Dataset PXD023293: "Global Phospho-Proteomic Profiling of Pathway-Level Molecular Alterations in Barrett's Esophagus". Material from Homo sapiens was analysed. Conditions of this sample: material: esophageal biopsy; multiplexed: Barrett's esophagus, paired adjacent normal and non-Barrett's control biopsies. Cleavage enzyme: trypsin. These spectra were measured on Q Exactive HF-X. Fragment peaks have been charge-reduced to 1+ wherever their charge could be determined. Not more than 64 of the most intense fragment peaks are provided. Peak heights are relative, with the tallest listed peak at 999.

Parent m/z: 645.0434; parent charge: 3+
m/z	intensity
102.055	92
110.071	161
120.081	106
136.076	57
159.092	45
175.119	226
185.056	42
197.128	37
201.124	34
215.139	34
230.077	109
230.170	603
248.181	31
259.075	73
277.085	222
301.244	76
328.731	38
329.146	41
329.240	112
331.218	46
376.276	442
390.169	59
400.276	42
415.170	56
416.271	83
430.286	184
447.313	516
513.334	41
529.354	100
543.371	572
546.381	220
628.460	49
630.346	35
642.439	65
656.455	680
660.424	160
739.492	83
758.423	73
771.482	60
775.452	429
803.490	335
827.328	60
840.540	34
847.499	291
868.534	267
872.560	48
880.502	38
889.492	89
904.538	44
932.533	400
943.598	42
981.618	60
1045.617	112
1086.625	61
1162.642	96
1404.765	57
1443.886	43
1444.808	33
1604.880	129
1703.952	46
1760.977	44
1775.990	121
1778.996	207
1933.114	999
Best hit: (tmt)-VSILESLDK(tmt)WER 0.90
PTMs: a TMT 6/10/11-plex tag on the N-terminus and a TMT 6/10/11-plex tag on K9 | Formula: C82[13C]8H147N19[15N]2O25 | Intensity explained: 32% | Backbone bonds with an ion: 8 of 11 | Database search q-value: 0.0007 | Species: Homo sapiens | Observed mass: 1932.108 Da | Residues whose order the peaks leave open: S6-D8, W10-E11
Fragment matches:
102.06 → Imm-E
159.09 → Imm-W
175.12 → y1
230.17 → intact tag
301.24 → a1
329.24 → b1
416.27 → b2
529.35 → b3
642.44 → b4
771.48 → b5
847.50 → y4
1086.63 → b8
1162.64 → y7
1404.77 → y9
1443.89 → b9
1604.88 → y11
1933.11 → precursor